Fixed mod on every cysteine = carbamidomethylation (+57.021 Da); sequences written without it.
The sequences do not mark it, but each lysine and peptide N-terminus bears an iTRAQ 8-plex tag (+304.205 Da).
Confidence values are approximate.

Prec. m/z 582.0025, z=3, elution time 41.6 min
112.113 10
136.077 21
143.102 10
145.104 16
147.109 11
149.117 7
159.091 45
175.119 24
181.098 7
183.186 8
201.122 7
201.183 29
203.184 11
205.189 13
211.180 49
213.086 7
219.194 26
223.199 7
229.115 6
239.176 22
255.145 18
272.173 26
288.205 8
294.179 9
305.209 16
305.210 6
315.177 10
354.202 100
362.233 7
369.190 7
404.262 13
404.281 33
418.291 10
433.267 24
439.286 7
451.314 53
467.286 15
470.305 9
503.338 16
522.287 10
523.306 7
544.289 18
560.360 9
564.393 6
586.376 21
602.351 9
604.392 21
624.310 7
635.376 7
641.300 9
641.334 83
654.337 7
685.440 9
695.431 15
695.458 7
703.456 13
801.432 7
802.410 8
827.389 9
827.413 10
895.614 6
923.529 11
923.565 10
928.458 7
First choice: VVTVLTWPGTNPR
Match confidence: near certain, 99%
Competing matches: none close
Modified residues: only the fixed ones
Formula: C73[13C]7H130N21[15N]O21
Monoisotopic mass: 1742.9986 Da
Protein: N-acyl-aliphatic-L-amino acid amidohydrolase (GFUS, A0ABI8A0W7)
Residues: 109-121
Organism: Felis catus
Neutral mass: 1742.986 Da
Order not shown by the fragments: V2-T3, G9-N11
Fragment ions:
159.09	immonium W
175.12	y1
255.15	y2-NH3
272.17	y2
305.21	tag ion
369.19	y3-NH3
404.28	b1
544.29	y5
586.38	b3-H2O
604.39	b3
624.31	y6-NH3
641.33	y6
703.46	b4
827.41	y7
928.46	y8

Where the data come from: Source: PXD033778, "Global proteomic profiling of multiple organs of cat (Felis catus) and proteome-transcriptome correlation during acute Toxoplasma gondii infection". The sample analysed here came from Felis catus. Sample conditions: time: 7 days post-infection. Protein digestion was performed with trypsin. The instrument in this experiment was TripleTOF 5600.